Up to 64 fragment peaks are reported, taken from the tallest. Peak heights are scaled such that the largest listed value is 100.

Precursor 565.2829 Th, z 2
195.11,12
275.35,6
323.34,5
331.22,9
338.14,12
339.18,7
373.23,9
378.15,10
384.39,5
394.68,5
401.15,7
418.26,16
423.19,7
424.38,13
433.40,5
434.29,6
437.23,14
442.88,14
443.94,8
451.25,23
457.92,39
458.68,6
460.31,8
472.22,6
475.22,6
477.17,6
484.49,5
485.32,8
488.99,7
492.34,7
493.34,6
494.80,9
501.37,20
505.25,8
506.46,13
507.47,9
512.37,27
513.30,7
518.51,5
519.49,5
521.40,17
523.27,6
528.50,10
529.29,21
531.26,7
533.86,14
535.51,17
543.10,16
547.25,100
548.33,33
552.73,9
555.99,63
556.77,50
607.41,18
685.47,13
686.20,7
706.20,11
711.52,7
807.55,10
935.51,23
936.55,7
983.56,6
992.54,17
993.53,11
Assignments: 506.46 [y5], 607.41 [y6 +T], 807.55 [y8 +TV], 935.51 [y10 +GA], 992.54 [y11 +G], 195.11 [b2 +HG], 323.34 [b4 +GA], 424.38 [b5 +T], 523.27 [b6 +V], 711.52 [b8 +TS], 983.56 [b11 +SNA], 505.25 [b6-18], 555.99 [precursor-18^2+], 936.55 [y10 M+1], 993.53 [y11 M+1]
Candidate: HGGATVTSSNAK
Probability: 99%
Alternatives: none
Modified residues: none
Chemical formula: C45H76N16O18
Calculated mass: 1128.5523 Da
Share of listed intensity explained: 24%
Bonds covered: 8 of 11
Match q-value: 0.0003
Residues the ladder does not order: G3-A4, S9-A11

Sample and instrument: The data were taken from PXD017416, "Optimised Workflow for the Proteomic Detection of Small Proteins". The biological source of the sample is Bacillus subtilis subsp. subtilis str. 168. Experimental condition: strain: 168 trp+; material: cells (intracellular proteins); extract: Lys-C digest; method: LTQ Orbitrap Elite, CID. Ions fragmented via CID. Expect fragment mass errors of up to 0.5 m/z.